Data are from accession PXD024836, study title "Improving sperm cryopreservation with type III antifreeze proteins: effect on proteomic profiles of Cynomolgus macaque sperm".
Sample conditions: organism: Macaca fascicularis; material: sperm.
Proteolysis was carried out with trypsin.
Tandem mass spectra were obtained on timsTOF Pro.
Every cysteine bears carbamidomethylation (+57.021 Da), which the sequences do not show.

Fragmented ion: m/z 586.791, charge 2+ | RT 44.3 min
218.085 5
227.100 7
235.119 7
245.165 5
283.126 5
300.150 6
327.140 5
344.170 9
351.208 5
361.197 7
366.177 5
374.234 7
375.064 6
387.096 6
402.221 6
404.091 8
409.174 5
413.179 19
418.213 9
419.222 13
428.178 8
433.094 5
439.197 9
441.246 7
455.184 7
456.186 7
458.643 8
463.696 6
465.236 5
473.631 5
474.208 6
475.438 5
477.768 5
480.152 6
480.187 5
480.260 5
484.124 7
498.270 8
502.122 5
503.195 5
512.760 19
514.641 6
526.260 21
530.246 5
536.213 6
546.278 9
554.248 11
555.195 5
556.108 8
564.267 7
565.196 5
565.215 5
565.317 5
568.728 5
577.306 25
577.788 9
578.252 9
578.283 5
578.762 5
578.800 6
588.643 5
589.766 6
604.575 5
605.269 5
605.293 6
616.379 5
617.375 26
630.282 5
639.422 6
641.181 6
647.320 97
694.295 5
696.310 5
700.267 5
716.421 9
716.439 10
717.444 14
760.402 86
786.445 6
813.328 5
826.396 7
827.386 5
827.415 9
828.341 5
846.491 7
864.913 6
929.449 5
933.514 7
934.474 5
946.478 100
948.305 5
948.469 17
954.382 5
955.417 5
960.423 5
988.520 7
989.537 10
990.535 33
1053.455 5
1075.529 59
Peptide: PEWITQGWR
Reliability: 99%
Calculated monoisotopic mass: 1171.5774 Da
Cleavages seen: 7 of 8
Precursor neutral mass: 1171.567 Da
Order not fixed by the main ion series: W8-R9
What each peak is:
m/z 946.478: y7
m/z 647.320: y5
m/z 760.402: y6
m/z 1075.529: y8
m/z 526.260: b4
m/z 413.179: b3
m/z 344.170: y2-17
m/z 546.278: y4
m/z 577.788: p-18(2+)
m/z 418.213: y3
m/z 498.270: a4
m/z 227.100: b2
m/z 361.197: y2
m/z 630.282: y5-17
m/z 578.283: p-17(2+)
m/z 465.236: y7-17(2+)
m/z 929.449: y7-17